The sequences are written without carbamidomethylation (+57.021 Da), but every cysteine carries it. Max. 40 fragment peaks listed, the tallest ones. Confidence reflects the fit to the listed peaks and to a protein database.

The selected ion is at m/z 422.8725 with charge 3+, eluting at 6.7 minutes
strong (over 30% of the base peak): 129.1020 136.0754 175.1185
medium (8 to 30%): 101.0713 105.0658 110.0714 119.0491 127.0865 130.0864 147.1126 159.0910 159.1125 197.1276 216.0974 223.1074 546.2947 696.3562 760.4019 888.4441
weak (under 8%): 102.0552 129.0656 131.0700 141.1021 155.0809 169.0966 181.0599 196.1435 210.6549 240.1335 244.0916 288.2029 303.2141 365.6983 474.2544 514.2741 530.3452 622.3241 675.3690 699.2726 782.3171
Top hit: YSQQDDNKIR
Confidence in the match: firm, 98%
PTMs: none | Formula: C52H83N17O20 | Monoisotopic mass: 1265.6000 Da | Share of listed intensity explained: 38% | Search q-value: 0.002 | Precursor neutral mass: 1265.596 Da
Fragment ions:
  101.0713 imm. Q
  136.0754 imm. Y
  175.1185 y1
  223.1074 a2
  288.2029 y2
  530.3452 y4
  760.4019 y6
  888.4441 y7

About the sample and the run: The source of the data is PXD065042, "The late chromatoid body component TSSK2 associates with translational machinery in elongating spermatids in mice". The sample was prepared from Mus musculus. Conditions of this sample: strain: C57BL/6; material: testis lysate; treatment: anti-TSSK2 immunoprecipitation; extract: co-immunoprecipitation on Protein G beads. Digested with trypsin. How were the spectra acquired? On Q Exactive HF, using HCD.